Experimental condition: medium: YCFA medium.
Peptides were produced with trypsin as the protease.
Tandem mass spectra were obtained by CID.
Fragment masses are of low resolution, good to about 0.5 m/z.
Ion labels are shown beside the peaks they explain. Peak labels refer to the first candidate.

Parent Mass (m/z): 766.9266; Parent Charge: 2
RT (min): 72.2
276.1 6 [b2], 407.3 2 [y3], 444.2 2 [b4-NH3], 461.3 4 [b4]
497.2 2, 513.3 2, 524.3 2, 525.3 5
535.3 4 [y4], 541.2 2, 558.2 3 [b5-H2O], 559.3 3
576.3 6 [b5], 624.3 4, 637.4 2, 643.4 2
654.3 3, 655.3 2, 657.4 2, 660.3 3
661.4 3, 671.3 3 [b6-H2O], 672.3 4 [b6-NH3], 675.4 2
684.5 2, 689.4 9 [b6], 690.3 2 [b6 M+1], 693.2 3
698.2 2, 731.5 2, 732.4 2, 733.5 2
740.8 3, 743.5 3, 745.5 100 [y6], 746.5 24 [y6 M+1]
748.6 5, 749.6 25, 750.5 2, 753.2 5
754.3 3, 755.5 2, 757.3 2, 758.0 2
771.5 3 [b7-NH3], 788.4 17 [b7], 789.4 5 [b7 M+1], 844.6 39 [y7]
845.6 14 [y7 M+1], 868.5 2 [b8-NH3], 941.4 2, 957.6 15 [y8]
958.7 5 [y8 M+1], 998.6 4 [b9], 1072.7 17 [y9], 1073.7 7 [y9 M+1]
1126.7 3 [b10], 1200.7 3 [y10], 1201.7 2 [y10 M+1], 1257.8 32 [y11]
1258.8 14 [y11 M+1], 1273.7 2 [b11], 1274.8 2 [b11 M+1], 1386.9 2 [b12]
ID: FQGQDIVPIQFLK 0.99
Calculated monoisotopic mass: 1531.8399 Da; Error: -0.8 ppm; Source protein: Saccharopine dehydrogenase (NAD+, L-lysine forming) (SAMN02745229_00758, A0A1M5UVC7); Protein's organism: Butyrivibrio fibrisolvens; Observed mass: 1531.839 Da; Order taken from the database: F1-Q2, P8-I9